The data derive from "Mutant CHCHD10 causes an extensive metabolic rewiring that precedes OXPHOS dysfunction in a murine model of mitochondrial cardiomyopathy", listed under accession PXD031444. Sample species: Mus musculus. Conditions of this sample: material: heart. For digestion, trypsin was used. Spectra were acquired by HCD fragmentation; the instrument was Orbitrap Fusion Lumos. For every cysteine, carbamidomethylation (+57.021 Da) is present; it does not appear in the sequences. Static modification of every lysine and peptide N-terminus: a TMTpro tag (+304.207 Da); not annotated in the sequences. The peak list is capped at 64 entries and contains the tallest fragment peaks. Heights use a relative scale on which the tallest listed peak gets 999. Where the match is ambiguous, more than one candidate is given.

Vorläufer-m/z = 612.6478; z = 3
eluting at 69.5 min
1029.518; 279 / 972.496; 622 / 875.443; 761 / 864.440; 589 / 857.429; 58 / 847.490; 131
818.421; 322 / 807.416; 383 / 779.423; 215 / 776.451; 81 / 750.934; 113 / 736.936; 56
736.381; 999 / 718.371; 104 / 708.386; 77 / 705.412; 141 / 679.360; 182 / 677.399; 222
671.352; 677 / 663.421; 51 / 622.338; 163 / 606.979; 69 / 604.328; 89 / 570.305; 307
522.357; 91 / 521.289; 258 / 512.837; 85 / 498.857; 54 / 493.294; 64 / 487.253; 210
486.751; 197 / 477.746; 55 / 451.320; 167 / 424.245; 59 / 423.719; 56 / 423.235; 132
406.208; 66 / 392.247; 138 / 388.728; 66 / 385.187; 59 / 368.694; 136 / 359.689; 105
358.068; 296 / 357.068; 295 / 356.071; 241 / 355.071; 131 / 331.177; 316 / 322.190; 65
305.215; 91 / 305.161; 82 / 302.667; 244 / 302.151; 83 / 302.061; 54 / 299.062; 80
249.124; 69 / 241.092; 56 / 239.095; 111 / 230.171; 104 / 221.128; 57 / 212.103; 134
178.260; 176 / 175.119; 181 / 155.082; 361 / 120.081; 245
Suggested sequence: SETGGAGPGFTFTFR [confident, 99%]
Modifications: only the fixed ones
Theoretical neutral mass: 1834.9175 Da
Precursor mass error: +2.2 ppm
Matched intensity: 68%
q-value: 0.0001
Measured neutral mass: 1834.922 Da
Residues the ladder does not order: none
Matched peaks:
| m/z | ion |
|---|---|
| 120.08 | imm. F |
| 155.08 | internal GP |
| 175.12 | y1 |
| 212.10 | internal GPG |
| 221.13 | internal FT-CO |
| 249.12 | internal FT |
| 302.15 | internal PGF |
| 305.16 | y2-NH3 |
| 305.22 | intact tag |
| 322.19 | y2 |
| 392.25 | b1 |
| 406.21 | y3-NH3 |
| 423.24 | y3 |
| 477.75 | y8-H2O²⁺ |
| 486.75 | y8²⁺ |
| 487.25 | y8²⁺ iso1 |
| 493.29 | a2 |
| 521.29 | b2 |
| 570.31 | y4 |
| 604.33 | b3-H2O |
| 622.34 | b3 |
| 671.35 | y5 |
| 679.36 | b4 |
| 708.39 | a5 |
| 718.37 | b5-H2O |
| 736.38 | b5 |
| 779.42 | a6 |
| 807.42 | b6 |
| 818.42 | y6 |
| 857.43 | y7-H2O |
| 864.44 | b7 |
| 875.44 | y7 |
| 972.50 | y8 |
| 1029.52 | y9 |